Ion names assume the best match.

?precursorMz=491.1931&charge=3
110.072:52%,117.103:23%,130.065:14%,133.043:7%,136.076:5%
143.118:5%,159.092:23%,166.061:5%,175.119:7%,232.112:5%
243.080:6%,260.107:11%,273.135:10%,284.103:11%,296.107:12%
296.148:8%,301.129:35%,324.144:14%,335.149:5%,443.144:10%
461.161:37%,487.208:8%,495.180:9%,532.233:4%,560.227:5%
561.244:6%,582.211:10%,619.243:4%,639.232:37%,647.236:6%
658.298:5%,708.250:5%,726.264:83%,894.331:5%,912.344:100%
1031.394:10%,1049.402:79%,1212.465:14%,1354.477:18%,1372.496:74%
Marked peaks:
ion	m/z
imm(H)	110.072
imm(C(cam))	133.043
imm(Y)	136.076
imm(W)	159.092
y(1)	175.119
a(2)	232.112
b(2)	260.107
internal YH-CO	273.135
internal HW-CO	296.148
internal YH	301.129
internal HW	324.144
y(2)	335.149
internal C(cam)YH	461.161
internal YHW	487.208
y(3)	495.180
a(4)	532.233
b(4)	560.227
y(4)	582.211
y(5)	639.232
internal C(cam)YHW	647.236
y(6)-H2O	708.250
y(6)	726.264
y(7)-H2O	894.331
y(7)	912.344
y(8)-H2O	1031.394
y(8)	1049.402
y(9)	1212.465
y(10)-H2O	1354.477
y(10)	1372.496
Candidate sequences:
1. VC(cam)YHWSGSC(cam)C(cam)R	confident
Mods: carbamidomethylation on C2, carbamidomethylation on C9 and carbamidomethylation on C10 | Elemental formula: C60H86N20O18S3 | Monoisotopic mass: 1470.5591 Da | Intensity explained: 87% | Cleavages seen: 10 of 10 | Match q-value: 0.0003 | Residues the ladder does not order: none

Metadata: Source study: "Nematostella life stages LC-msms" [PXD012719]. The sample was sourced from Nematostella vectensis. The enzyme used for digestion was trypsin. The instrument used was Q Exactive. The software merged each recognised isotope cluster into one peak at charge 1.